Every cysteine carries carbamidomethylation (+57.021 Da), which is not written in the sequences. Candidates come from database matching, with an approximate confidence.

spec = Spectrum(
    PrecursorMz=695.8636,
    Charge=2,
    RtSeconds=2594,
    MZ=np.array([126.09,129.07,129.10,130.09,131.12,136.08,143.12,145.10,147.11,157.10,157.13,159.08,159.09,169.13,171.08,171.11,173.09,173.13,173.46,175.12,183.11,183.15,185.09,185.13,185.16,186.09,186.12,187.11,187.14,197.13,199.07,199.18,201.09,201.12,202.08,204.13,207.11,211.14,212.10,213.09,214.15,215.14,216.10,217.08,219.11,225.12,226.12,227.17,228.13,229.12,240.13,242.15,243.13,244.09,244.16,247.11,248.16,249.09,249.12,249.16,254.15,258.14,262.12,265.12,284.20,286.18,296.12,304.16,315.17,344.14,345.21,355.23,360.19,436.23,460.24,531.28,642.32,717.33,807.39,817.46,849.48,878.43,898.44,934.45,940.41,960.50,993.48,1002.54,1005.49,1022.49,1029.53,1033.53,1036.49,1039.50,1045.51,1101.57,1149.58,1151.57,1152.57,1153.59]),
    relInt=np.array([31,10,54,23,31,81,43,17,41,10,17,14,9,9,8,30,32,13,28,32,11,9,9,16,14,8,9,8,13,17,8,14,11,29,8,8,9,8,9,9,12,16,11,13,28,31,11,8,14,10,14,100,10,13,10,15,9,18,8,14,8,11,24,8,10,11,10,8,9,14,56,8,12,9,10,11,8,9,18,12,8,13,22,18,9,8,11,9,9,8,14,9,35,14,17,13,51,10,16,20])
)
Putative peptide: IQLGTAFEADPTK (secure, 99%)
Modifications: none | Matched intensity: 28% | Bond coverage: 9 of 12 | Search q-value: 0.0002
Matched peaks: 147.11 (y1) | 248.16 (y2) | 345.21 (y3) | 460.24 (y4) | 531.28 (y5) | 807.39 (y7) | 878.43 (y8) | 1036.49 (y10) | 1149.58 (y11) | 242.15 (b2) | 355.23 (b3) | 129.10 (y1-H2O) | 130.09 (y1-NH3) | 225.12 (b2-NH3) | 214.15 (a2)

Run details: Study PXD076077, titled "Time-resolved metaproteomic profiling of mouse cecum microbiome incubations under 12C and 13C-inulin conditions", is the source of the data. Digestion: trypsin. For these measurements the instrument was Orbitrap Fusion and fragmentation was done by HCD.